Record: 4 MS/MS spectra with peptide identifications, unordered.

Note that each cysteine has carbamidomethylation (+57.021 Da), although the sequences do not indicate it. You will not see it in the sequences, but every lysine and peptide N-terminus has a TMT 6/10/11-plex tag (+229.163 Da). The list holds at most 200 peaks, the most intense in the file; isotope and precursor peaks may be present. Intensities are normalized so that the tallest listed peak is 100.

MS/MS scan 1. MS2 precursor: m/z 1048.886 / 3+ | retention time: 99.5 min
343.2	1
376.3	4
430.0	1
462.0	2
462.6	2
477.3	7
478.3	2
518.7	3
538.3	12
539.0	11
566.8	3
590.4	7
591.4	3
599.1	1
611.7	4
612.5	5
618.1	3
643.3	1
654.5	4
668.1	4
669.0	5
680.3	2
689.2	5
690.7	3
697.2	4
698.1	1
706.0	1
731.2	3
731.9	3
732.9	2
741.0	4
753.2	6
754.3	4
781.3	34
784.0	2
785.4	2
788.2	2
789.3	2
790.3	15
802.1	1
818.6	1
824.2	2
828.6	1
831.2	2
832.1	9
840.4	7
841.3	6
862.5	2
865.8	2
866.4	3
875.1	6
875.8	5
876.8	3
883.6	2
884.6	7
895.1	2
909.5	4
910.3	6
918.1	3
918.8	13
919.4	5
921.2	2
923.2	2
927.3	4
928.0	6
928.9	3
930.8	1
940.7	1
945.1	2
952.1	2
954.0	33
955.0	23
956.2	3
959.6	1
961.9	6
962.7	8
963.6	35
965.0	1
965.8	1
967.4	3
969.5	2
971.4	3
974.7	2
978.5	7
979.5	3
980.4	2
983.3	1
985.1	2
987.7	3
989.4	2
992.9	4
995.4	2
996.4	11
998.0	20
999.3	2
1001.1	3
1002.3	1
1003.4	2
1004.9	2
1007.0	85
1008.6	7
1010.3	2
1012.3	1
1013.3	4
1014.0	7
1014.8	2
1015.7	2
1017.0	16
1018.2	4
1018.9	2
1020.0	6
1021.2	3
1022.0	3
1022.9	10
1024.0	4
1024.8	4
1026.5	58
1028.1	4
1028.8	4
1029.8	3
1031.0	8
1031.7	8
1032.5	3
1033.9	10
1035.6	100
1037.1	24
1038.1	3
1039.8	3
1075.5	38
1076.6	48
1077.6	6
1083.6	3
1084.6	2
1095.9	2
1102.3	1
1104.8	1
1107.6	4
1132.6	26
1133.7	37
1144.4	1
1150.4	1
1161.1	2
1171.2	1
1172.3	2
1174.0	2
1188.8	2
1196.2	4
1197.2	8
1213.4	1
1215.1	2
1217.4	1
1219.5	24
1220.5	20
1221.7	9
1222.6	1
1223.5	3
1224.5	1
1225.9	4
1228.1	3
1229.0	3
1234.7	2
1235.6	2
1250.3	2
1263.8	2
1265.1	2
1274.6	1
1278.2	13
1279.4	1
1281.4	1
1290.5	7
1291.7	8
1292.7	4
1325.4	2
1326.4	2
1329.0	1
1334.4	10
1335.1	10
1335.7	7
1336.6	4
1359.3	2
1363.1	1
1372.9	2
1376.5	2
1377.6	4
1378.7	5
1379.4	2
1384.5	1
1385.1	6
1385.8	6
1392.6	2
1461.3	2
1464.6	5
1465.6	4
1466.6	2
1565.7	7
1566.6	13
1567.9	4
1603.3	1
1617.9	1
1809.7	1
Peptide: ECVAPHIADIGSVTSSASGPPQYITK as its M+1 isotope, very strong
Formula: C132[13C]8H225N33[15N]2O44S; Matched intensity: 29%; Source protein: RRP12-like protein (Rrp12, Q6P5B0); Protein's organism: Mus musculus; Neutral mass: 3143.636 Da (M+1 peak)
Peak identities:
376.3: y(1)
477.3: y(2)
478.3: y(2)+i
538.3: y(7)(2+)
618.1: b(3)
689.2: b(4)
753.2: y(4)
790.3: b(13)(2+)
918.8: b(16)-H2O(2+) or b(16)-NH3(2+)
954.0: b(17)-H2O(2+)
962.7: b(17)(2+)
978.5: y(6)
979.5: y(6)+i
998.0: b(18)-H2O(2+) or b(18)-NH3(2+)
1007.0: b(18)(2+)
1075.5: y(7)
1107.6: b(8)
1132.6: y(8)
1219.5: y(9)
1220.5: y(9)+i
1228.1: y(22)(2+)
1290.5: y(10)
1334.4: b(24)(2+)
1377.6: y(11)
1464.6: y(12)
1465.6: y(12)+i
1565.7: y(13)

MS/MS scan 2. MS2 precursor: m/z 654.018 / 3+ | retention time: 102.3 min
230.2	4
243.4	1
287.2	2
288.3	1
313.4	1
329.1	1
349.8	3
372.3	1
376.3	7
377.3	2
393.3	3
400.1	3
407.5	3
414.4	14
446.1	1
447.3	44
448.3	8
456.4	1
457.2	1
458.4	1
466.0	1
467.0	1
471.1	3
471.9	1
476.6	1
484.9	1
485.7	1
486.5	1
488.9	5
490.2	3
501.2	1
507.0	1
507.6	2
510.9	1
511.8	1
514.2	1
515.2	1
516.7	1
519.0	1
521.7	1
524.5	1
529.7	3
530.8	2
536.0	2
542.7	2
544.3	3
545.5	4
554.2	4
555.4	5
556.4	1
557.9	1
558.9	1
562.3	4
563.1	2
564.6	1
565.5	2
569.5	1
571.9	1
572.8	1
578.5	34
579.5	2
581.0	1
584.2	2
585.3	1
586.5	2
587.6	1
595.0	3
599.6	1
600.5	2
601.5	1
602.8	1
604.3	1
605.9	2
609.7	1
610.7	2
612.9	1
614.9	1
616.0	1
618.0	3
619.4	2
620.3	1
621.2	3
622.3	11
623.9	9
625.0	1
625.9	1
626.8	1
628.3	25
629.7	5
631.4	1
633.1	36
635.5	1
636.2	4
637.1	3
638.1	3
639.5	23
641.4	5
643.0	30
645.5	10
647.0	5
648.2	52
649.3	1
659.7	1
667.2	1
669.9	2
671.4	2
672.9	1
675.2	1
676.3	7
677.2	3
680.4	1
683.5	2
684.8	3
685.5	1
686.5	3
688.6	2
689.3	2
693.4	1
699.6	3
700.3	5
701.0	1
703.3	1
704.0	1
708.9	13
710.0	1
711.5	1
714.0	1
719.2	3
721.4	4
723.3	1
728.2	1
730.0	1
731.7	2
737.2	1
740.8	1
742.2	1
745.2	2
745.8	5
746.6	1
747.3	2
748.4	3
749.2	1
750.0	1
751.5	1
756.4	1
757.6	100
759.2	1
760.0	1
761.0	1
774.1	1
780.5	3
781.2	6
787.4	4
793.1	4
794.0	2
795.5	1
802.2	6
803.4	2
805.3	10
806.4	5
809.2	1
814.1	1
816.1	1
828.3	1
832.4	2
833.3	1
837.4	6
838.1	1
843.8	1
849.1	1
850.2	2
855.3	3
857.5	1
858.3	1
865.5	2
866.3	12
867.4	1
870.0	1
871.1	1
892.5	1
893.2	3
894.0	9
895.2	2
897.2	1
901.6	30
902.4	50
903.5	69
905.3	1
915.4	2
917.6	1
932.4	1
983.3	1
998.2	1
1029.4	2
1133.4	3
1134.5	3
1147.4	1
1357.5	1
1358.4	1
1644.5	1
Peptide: GLAITFVSDENDAK + a sodium ion in place of a proton (+21.982 Da) (site open), strong
Source protein: Spliceosome RNA helicase Ddx39b (Ddx39b, Q9Z1N5); Protein's organism: Mus musculus; Neutral mass: 1959.032 Da
Peak identities:
376.3: y(1)
377.3: y(1)+i
447.3: y(2)
448.3: y(2)+i
471.1: b(3)
544.3: y(3)-H2O
562.3: y(3)
578.5: b(9)(2+)
584.2: b(4)
643.0: b(10)(2+)
648.2: precursor-H2O(3+)
676.3: y(4)
677.2: y(4)+i
757.6: b(12)(2+)
787.4: y(5)-H2O
793.1: b(13)(2+)
805.3: y(5)
806.4: y(5)+i
837.4: y(13)(2+)
1029.4: y(7)

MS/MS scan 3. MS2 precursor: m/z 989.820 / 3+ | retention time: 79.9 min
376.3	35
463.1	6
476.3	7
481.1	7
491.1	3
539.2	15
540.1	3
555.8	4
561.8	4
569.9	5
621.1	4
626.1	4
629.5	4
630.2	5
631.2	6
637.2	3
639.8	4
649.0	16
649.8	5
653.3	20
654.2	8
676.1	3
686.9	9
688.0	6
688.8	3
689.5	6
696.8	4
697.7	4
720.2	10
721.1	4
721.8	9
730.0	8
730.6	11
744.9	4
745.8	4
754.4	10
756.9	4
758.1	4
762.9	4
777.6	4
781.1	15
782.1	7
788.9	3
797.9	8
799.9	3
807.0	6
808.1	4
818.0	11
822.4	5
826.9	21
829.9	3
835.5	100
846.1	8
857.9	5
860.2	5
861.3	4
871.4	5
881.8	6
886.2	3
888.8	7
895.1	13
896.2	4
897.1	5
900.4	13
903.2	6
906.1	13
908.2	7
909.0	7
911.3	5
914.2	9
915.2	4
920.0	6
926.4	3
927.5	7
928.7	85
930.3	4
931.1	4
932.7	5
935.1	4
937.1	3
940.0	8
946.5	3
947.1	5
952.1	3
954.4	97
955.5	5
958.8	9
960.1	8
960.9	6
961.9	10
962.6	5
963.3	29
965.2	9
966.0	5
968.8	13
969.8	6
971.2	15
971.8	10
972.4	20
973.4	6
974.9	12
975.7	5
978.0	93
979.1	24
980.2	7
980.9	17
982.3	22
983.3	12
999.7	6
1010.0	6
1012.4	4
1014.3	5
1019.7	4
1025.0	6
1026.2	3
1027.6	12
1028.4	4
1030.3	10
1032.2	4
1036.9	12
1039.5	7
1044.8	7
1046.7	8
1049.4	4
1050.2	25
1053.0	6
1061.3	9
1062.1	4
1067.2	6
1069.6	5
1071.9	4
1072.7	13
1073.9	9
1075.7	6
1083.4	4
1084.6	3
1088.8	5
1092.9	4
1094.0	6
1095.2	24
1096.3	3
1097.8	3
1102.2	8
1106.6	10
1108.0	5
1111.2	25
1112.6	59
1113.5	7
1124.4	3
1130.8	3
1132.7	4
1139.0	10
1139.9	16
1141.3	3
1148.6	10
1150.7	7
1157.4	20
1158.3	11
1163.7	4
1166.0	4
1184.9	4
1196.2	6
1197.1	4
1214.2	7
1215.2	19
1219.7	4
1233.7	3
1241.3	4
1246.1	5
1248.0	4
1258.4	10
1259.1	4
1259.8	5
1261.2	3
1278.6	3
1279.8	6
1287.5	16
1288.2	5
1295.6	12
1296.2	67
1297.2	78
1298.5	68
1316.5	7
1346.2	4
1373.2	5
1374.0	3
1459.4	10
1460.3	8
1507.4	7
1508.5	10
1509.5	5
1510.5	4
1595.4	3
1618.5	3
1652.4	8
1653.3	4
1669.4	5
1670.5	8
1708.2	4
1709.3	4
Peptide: VM[Oxidation]PFSTACGTPLSNFESNQNYK as its M+1 isotope, strong
Formula: C124[13C]8H202N30[15N]2O41S2; Matched intensity: 31%; Source protein: Isoleucine--tRNA ligase, cytoplasmic (Iars1, Q8BU30); Protein's organism: Mus musculus; Neutral mass: 2966.438 Da (M+1 peak)
Peak identities:
376.3: y(1)
539.2: y(2)
540.1: y(2)+i
653.3: y(3)
654.2: y(3)+i
686.9: y(9)(2+)
720.2: b(4)
721.1: b(4)+i
754.4: b(12)(2+)
781.1: y(4)
782.1: y(4)+i
797.9: b(13)(2+)
835.5: y(12)(2+)
895.1: y(5)
896.2: y(5)+i
908.2: b(6)
914.2: y(14)(2+)
928.7: b(15)(2+)
965.2: y(6)-NH3
966.0: y(6)-NH3+i
982.3: y(6)
983.3: y(6)+i
1030.3: y(16)(2+)
1111.2: y(7)
1157.4: b(19)(2+)
1258.4: y(8)
1296.2: b(21)(2+)
1297.2: b(10)
1459.4: y(10)
1460.3: y(10)+i

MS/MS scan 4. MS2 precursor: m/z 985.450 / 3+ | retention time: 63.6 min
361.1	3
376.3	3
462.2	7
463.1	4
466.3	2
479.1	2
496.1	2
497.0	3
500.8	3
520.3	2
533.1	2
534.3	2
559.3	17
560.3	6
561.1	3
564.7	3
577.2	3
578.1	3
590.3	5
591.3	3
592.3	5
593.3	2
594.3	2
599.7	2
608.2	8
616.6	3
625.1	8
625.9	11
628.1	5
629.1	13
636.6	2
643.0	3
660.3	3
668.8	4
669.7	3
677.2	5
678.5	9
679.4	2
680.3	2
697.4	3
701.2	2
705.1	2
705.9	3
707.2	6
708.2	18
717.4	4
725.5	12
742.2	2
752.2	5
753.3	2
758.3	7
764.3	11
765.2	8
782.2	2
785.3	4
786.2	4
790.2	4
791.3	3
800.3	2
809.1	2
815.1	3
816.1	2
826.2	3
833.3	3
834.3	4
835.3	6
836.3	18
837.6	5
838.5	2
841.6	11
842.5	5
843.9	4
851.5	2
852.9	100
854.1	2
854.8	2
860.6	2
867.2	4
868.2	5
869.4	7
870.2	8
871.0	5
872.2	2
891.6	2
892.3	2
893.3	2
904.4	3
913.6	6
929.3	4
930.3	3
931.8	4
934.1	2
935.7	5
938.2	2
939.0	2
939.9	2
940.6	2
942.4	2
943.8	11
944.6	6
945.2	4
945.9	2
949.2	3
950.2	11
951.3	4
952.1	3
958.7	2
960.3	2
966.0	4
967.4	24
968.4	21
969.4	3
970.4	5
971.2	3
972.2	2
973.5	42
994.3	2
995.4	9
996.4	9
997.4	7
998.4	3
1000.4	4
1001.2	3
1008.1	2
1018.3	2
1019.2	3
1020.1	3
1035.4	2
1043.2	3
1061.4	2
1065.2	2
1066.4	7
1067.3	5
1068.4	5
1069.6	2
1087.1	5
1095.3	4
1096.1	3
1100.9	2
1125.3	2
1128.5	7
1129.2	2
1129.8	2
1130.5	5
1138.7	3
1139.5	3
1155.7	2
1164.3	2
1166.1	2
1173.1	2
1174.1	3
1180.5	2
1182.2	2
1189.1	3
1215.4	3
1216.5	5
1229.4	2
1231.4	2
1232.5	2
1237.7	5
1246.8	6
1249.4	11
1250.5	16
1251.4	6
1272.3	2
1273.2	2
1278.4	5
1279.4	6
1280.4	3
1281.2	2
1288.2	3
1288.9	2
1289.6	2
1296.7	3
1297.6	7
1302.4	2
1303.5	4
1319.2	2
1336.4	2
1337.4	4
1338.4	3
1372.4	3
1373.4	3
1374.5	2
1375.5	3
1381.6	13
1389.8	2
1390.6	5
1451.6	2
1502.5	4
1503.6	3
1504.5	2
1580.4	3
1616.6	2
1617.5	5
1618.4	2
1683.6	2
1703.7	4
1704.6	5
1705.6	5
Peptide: SLEPESQQSSAENSPSDGESSQTWR as its M+2 isotope, strong / SLEPESQQSSAEN[Deamidated]SPSDGESSQTWR as its M+1 isotope, very weak
Deamidation and a 13C precursor both add about 1 Da.
Formula: C117[13C]4H187N34[15N]O51; Matched intensity: 12%; Source protein: Protein HID1 (Hid1, Q8R1F6); Protein's organism: Mus musculus; Neutral mass: 2953.328 Da (M+2 peak)
Peak identities under the best match:
361.1: y(2)
462.2: y(3)
559.3: b(3)
560.3: b(3)+i
590.3: y(4)
677.2: y(5)
725.5: y(13)(2+)
764.3: y(6)
785.3: b(5)
950.2: y(8)
951.3: y(8)+i
1000.4: b(7)
1001.2: b(7)+i
1128.5: b(8)
1249.4: y(11)
1336.4: y(12)
1703.7: b(14)
1704.6: b(14)+i

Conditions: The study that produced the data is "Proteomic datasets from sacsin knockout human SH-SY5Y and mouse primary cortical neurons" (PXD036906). The sample under study is from Mus musculus. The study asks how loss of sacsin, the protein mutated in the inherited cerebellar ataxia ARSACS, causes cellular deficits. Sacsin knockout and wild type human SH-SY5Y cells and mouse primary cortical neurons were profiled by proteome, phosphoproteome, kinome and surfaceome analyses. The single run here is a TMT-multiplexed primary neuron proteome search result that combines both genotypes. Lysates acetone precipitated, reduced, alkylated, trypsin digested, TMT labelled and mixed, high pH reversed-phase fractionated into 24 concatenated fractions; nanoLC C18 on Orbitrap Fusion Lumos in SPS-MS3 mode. Digestion: trypsin. Fragmentation: CID. Fragment m/z values are accurate only to about 0.5.